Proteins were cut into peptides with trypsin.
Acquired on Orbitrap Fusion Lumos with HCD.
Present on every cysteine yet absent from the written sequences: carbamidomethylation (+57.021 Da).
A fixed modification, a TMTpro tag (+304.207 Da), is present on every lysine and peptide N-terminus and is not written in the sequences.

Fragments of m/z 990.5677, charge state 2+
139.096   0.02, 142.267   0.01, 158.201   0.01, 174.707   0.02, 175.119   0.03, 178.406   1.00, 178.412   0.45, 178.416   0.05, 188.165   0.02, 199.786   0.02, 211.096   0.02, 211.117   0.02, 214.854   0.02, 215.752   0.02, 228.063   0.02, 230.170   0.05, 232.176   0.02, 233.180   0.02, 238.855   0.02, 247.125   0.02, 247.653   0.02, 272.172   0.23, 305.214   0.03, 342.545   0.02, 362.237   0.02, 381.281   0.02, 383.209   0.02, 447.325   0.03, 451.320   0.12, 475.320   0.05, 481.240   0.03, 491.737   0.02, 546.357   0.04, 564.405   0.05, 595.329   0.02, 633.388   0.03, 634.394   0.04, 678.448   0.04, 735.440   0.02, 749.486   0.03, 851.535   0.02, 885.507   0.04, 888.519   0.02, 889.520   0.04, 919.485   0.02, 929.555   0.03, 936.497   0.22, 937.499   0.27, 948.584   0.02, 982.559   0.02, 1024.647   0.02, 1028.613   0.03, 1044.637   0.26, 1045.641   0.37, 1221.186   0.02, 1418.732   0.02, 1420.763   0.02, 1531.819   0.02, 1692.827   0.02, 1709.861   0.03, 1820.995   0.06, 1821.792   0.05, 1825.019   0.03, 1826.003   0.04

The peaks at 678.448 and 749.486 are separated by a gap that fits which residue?
The gap equals 71.038 and corresponds to alanine (A), which has a residue mass of 71.037.

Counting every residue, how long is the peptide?
14 residues in total.

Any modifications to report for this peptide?
No, none.

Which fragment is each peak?
* 451.320 = y1
* 564.405 = y2
* 678.448 = y3
* 749.486 = y4
* 1044.637 = y7
* 362.237 = b1
* 475.320 = b2
* 546.357 = b3
* 633.388 = b4
* 936.497 = b7
* 447.325 = a2
* 481.240 = int(PPTAN)
* 305.214 = intact tag

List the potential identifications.
GIASTSDPPTANIK
P(correct): 0.99

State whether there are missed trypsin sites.
It has none.